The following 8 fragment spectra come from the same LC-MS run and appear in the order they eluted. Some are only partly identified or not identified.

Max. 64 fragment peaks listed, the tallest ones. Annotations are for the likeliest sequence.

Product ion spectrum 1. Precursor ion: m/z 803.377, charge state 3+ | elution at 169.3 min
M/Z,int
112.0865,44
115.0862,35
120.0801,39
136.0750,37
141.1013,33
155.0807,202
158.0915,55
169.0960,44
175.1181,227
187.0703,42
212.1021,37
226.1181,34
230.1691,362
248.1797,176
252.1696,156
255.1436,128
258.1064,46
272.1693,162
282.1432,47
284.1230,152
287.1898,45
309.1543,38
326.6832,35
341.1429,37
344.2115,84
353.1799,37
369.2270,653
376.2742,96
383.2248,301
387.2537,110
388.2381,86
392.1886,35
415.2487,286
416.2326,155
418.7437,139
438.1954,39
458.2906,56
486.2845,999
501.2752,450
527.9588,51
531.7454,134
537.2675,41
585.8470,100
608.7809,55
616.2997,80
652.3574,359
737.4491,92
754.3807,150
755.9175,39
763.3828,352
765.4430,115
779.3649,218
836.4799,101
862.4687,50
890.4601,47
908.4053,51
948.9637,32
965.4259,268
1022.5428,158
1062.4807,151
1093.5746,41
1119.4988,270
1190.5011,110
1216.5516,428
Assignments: 175.1181 (y1 +R), 272.1693 (y2 +P), 501.2752 (y4 +TQ), 616.2997 (y5 +D), 779.3649 (y6 +Y), 908.4053 (y7 +E), 965.4259 (y8 +G), 1062.4807 (y9 +P), 531.7454 (y9++), 1119.4988 (y10 +G), 1216.5516 (y11 +P), 608.7809 (y11++), 344.2115 (b1 +(+229.16)-N), 415.2487 (b2 +A), 486.2845 (b3 +A), 158.0915 (y1-NH3), 255.1436 (y2-NH3), 652.3574 (b5-H3PO4), 765.4430 (b6-H3PO4), 836.4799 (b7-H3PO4), 1022.5428 (b9-H3PO4), 1093.5746 (b10-H3PO4), 387.2537 (a2), 458.2906 (a3), 141.1013 (internal AP-CO), 155.0807 (internal PG), 169.0960 (internal AP), 187.0703 (internal AD), 212.1021 (internal GPG), 226.1181 (internal QP), 258.1064 (internal AAD), 284.1230 (internal DAP), 309.1543 (internal PGPG), 341.1429 (internal DAPG), 438.1954 (internal PGPGE), 112.0865 (immonium R-NH3), 136.0750 (immonium Y), 230.1691 (whole tag)
Likeliest peptide: (+229.16)-NAAPS(+79.97)LAADAPGPGEYDTQPR selected as M+1 (99%)
Chemical formula: C97[13C]4H157N27[15N]O38P
Share of listed intensity explained: 66%

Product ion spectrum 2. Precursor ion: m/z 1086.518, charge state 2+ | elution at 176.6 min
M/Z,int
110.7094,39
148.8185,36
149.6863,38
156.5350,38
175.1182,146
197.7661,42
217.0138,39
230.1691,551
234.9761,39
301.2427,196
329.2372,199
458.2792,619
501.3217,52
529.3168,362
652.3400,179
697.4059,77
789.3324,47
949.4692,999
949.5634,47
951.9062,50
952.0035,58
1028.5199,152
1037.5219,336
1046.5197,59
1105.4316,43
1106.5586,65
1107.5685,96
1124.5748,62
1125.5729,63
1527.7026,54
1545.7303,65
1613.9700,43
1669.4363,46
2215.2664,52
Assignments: 175.1182 (y1 +R), 652.3400 (y6), 949.4692 (y9 +PAE), 329.2372 (b1 +(+229.16)-V), 458.2792 (b2 +E), 529.3168 (b3 +A), 697.4059 (b5 +PA), 1124.5748 (b10-H3PO4), 301.2427 (a1), 501.3217 (a3), 230.1691 (whole tag), 1125.5729 (b10-H3PO4 iso1)
Likeliest peptide: (+229.16)-VEAPAS(+79.97)SVGDPAEYGTGVR selected as M+1 (45%); alternatively (+229.16)-VEAPASS(+79.97)VGDPAEYGTGVR selected as M+1 (40%)
Too few site-determining ions to place the modification firmly.

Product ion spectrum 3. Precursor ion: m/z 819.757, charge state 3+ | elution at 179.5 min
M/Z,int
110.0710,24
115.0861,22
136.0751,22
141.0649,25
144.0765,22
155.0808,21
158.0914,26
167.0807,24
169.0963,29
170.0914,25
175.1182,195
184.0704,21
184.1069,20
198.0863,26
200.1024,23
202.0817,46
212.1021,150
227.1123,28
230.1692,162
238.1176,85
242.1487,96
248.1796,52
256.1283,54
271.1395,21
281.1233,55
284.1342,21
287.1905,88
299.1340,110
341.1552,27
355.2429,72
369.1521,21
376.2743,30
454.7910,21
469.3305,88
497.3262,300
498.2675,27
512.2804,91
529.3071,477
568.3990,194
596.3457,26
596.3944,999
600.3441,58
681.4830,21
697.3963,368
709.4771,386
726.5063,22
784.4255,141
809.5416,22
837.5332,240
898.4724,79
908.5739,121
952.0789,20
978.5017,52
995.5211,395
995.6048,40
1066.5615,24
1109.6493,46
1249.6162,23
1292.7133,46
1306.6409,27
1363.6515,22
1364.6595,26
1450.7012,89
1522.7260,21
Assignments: 175.1182 (y1 +R), 529.3071 (y5), 600.3441 (y6 +A), 697.3963 (y7 +P), 784.4255 (y8 +S), 898.4724 (y9 +N), 995.5211 (y10 +P), 498.2675 (y10++), 1066.5615 (y11 +A), 287.1905 (b1 +(+229.16)-G), 497.3262 (b3 +PL), 596.3944 (b4 +V), 709.4771 (b5 +I), 837.5332 (b6 +Q), 908.5739 (b7 +A), 995.6048 (b8 +S), 1109.6493 (b10 +GG), 158.0914 (y1-NH3), 512.2804 (y5-NH3), 978.5017 (y10-NH3), 1249.6162 (y14-H3PO4), 1306.6409 (y15-H3PO4), 1450.7012 (y17-H3PO4), 1292.7133 (b13-H3PO4), 469.3305 (a3), 568.3990 (a4), 681.4830 (a5), 809.5416 (a6), 155.0808 (internal PG), 169.0963 (internal AP), 184.0704 (internal NS-H2O), 184.1069 (internal PN-CO), 200.1024 (internal QA), 202.0817 (internal NS), 212.1021 (internal PN), 238.1176 (internal SPA-H2O), 242.1487 (internal IQ), 256.1283 (internal SPA), 281.1233 (internal PNS-H2O), 299.1340 (internal PNS), 230.1692 (whole tag)
Likeliest peptide: (+229.16)-GPLVIQASGGGGS(+79.97)APNSPAPGTVR selected as M+1 (99%)
Chemical formula: C99[13C]4H172N30[15N]O36P
Share of listed intensity explained: 90%

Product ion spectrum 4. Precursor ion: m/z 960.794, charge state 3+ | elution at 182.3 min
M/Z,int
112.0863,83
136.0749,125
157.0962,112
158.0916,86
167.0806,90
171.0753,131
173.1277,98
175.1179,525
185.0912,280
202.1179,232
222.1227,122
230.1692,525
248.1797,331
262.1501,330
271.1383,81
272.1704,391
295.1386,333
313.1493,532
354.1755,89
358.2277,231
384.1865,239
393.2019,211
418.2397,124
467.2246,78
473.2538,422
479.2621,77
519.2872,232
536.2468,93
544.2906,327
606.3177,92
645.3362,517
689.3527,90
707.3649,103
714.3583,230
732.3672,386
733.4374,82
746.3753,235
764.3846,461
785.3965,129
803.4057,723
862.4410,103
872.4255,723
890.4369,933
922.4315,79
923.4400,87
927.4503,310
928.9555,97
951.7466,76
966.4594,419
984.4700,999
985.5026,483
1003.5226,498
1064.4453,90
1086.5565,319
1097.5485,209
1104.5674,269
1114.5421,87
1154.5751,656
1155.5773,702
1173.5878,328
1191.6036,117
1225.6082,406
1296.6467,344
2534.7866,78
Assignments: 175.1179 (y1 +R), 262.1501 (y2 +S), 418.2397 (y4 +GV), 519.2872 (y5 +T), 606.3177 (y6 +S), 707.3649 (y7 +T), 764.3846 (y8 +G), 927.4503 (y9 +Y), 984.4700 (y10 +G), 1097.5485 (y11 +L), 1154.5751 (y12 +G), 1225.6082 (y13 +A), 1296.6467 (y14 +A), 358.2277 (b1 +(+229.16)-Q), 473.2538 (b2 +D), 544.2906 (b3 +A), 645.3362 (b4 +T), 732.3672 (b5 +S), 803.4057 (b6 +A), 890.4369 (b7 +S), 1003.5226 (b8 +L), 1104.5674 (b9 +T), 158.0916 (y1-NH3), 689.3527 (y7-H2O), 746.3753 (y8-H2O), 966.4594 (y10-H2O), 714.3583 (b5-H2O), 785.3965 (b6-H2O), 872.4255 (b7-H2O), 985.5026 (b8-H2O), 1086.5565 (b9-H2O), 1173.5878 (b10-H3PO4), 862.4410 (a7), 157.0962 (internal GV), 167.0806 (internal PS-H2O), 185.0912 (internal PS), 271.1383 (internal QAA), 295.1386 (internal PSQ-H2O), 313.1493 (internal PSQ), 384.1865 (internal PSQA), 112.0863 (immonium R-NH3), 136.0749 (immonium Y), 230.1692 (whole tag), 1155.5773 (y12 iso1)
Likeliest peptide: (+229.16)-QDATSASLTS(+79.97)PSQAAGLGYGTSTGVSR selected as M+1 (50%); alternatively (+229.16)-QDATSASLTSPS(+79.97)QAAGLGYGTSTGVSR selected as M+1 (50%)
Too few site-determining ions to place the modification firmly.

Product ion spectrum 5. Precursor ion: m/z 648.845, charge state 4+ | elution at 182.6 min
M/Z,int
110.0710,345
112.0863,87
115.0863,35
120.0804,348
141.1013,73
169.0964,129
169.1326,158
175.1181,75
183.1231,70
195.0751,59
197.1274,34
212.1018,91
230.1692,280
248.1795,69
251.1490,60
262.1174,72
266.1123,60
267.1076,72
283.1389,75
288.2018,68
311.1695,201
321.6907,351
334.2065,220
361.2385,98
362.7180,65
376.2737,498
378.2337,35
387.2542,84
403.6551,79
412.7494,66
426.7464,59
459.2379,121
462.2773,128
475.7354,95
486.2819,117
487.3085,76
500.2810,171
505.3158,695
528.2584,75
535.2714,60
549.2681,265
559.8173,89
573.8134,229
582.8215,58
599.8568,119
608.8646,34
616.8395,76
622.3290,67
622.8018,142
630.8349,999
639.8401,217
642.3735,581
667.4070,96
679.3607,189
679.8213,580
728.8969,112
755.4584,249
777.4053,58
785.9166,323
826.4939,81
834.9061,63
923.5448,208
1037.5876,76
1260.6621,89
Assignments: 376.2737 (y1 +K(+229.16)), 505.3158 (y2 +E), 642.3735 (y3 +H), 321.6907 (y3++), 755.4584 (y4 +L), 378.2337 (y4++), 826.4939 (y5 +A), 923.5448 (y6 +P), 462.2773 (y6++), 1037.5876 (y7 +N), 475.7354 (b6++), 549.2681 (b7++ +F), 622.8018 (b8++ +F), 679.8213 (b9++ +N), 834.9061 (b12++ +PVN), 487.3085 (y2-H2O), 667.4070 (b4-H3PO4), 334.2065 (b4-H3PO4++), 362.7180 (b5-H3PO4++), 426.7464 (b6-H3PO4++), 500.2810 (b7-H3PO4++), 573.8134 (b8-H3PO4++), 1260.6621 (b9-H3PO4), 630.8349 (b9-H3PO4++), 679.3607 (b10-H3PO4++), 728.8969 (b11-H3PO4++), 785.9166 (b12-H3PO4++), 141.1013 (internal PA-CO), 169.0964 (internal PA), 169.1326 (internal PV-CO), 197.1274 (internal PV), 212.1018 (internal NP), 251.1490 (internal LH), 262.1174 (internal FN), 267.1076 (internal HE), 283.1389 (internal NPA), 311.1695 (internal NPV), 110.0710 (immonium H), 112.0863 (immonium R-NH3), 120.0804 (immonium F), 230.1692 (whole tag)
Likeliest peptide: (+229.16)-RT(+79.97)PTGQFFNPVNPALHEK(+229.16) selected as M+1 (65%); alternatively (+229.16)-RTPT(+79.97)GQFFNPVNPALHEK(+229.16) selected as M+1 (30%)
Too few site-determining ions to place the modification firmly.

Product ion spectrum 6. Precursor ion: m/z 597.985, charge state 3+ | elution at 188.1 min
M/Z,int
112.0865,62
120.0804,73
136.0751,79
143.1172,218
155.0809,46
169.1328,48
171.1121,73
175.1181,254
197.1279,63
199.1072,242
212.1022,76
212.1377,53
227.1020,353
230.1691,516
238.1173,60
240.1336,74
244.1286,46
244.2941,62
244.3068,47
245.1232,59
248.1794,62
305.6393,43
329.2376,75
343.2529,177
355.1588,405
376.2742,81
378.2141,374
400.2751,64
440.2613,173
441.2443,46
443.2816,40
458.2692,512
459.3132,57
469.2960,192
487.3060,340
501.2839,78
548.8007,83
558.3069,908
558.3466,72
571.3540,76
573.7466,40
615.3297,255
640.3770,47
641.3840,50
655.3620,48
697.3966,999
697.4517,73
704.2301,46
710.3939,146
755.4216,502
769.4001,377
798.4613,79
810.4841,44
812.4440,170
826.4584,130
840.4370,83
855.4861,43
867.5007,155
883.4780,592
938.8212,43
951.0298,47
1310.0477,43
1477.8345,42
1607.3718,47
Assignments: 175.1181 (y1 +R), 458.2692 (y4 +PVS), 571.3540 (y5 +I), 343.2529 (b1 +(+229.16)-L), 400.2751 (b2 +G), 487.3060 (b3 +S), 641.3840 (b5 +PG), 755.4216 (b7 +GG), 826.4584 (b8 +A), 883.4780 (b9 +G), 245.1232 (y2-NH3), 440.2613 (y4-H2O), 441.2443 (y4-NH3), 640.3770 (y6-H3PO4), 697.3966 (y7-H3PO4), 810.4841 (y8-H3PO4), 867.5007 (y9-H3PO4), 469.2960 (b3-H2O), 459.3132 (a3), 798.4613 (a8), 855.4861 (a9), 143.1172 (internal GI-CO), 155.0809 (internal PG), 169.1328 (internal PV-CO), 171.1121 (internal GI), 197.1279 (internal PV), 212.1022 (internal PGG), 112.0865 (immonium R-NH3), 230.1691 (whole tag)
Likeliest peptide: (+229.16)-LGSPGGGAGIGS(+79.97)IPVSR selected as M+1 (99%)
Chemical formula: C71[13C]4H129N21[15N]O26P
Share of listed intensity explained: 54%

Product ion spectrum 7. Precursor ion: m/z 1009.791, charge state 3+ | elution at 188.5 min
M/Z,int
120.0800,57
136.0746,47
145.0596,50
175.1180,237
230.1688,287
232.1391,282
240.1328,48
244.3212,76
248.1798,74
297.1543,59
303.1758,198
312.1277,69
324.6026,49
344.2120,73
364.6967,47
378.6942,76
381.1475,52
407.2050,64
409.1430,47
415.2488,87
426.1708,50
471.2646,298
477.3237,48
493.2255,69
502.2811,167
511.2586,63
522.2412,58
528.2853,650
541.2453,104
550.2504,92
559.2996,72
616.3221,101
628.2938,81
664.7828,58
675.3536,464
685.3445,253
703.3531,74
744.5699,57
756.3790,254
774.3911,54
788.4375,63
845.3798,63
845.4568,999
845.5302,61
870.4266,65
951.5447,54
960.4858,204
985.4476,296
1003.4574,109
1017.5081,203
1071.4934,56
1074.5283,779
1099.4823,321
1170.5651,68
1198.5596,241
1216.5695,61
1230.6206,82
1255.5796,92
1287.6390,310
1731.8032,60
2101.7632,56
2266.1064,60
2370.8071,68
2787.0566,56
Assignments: 175.1180 (y1 +R), 232.1391 (y2 +G), 303.1758 (y3 +A), 471.2646 (y5 +PA), 528.2853 (y6 +G), 675.3536 (y7 +F), 788.4375 (y8 +L), 845.4568 (y9 +G), 960.4858 (y10 +N(+0.98)), 1017.5081 (y11 +G), 1074.5283 (y12 +G), 1230.6206 (y14 +GV), 1287.6390 (y15 +G), 344.2120 (b2 +(+229.16)-GG), 415.2488 (b3 +A), 502.2811 (b4 +S), 559.2996 (b5 +G), 616.3221 (b6 +G), 703.3531 (b7 +S), 774.3911 (b8 +A), 1003.4574 (b11 +GGD), 1216.5695 (b14 +GGV), 511.2586 (y6-NH3), 685.3445 (b7-H2O), 756.3790 (b8-H2O), 870.4266 (b10-H2O), 985.4476 (b11-H2O), 1099.4823 (b13-H2O), 1198.5596 (b14-H2O), 1255.5796 (b15-H2O), 145.0596 (internal SG), 240.1328 (internal PAA), 297.1543 (internal GPAA), 120.0800 (immonium F), 230.1688 (whole tag)
Likeliest peptide: (+229.16)-GGASGGSAGGDGGVGGGGGS(+79.97)AGGVGGN(+0.98)GLFGPAAGR selected as M+1 (90%)
Chemical formula: C116[13C]4H190N40[15N]O49P
Share of listed intensity explained: 81%

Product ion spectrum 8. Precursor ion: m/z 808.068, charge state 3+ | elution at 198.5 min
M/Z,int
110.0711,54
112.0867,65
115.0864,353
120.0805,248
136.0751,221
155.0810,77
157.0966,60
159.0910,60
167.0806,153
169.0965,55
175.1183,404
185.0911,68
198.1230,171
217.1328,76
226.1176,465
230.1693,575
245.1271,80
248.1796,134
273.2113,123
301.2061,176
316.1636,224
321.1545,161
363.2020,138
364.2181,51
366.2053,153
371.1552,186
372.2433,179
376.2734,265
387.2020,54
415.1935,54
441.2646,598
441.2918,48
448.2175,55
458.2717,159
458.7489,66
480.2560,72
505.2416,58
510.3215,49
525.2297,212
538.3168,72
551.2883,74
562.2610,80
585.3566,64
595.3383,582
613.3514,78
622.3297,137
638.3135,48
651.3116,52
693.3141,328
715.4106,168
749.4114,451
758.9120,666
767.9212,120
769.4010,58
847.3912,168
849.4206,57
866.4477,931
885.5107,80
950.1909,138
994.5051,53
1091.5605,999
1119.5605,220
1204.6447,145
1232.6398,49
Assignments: 175.1183 (y1 +R), 480.2560 (y4 +FGT), 551.2883 (y5 +A), 622.3297 (y6 +A), 769.4010 (y7 +F), 866.4477 (y8 +P), 994.5051 (y9 +Q), 1091.5605 (y10 +P), 1204.6447 (y11 +L), 301.2061 (b1 +(+229.16)-A), 372.2433 (b2 +A), 693.3141 (b5 +S(+79.97)PG), 847.3912 (b7 +PG), 316.1636 (y3-NH3), 849.4206 (y8-NH3), 441.2646 (b3-H3PO4), 538.3168 (b4-H3PO4), 595.3383 (b5-H3PO4), 749.4114 (b7-H3PO4), 1119.5605 (b11-H3PO4), 1232.6398 (b12-H3PO4), 273.2113 (a1), 155.0810 (internal PG), 157.0966 (internal PS-CO), 167.0806 (internal PS-H2O), 185.0911 (internal PS), 198.1230 (internal PQ-CO), 217.1328 (internal PF-CO), 226.1176 (internal PQ), 245.1271 (internal PF), 371.1552 (internal PSGE), 387.2020 (internal PFAA), 525.2297 (internal PGPSGE), 112.0867 (immonium R-NH3), 120.0805 (immonium F), 230.1693 (whole tag)
Likeliest peptide: (+229.16)-AAS(+79.97)PGPGPSGELPQPFAAFGTR selected as M+1 (99%)
Chemical formula: C103[13C]4H163N27[15N]O34P
Share of listed intensity explained: 70%

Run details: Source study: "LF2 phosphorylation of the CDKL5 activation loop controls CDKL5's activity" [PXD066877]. The sample was obtained from Chlamydomonas reinhardtii. Digestion enzyme: trypsin. The fragmentation method was HCD.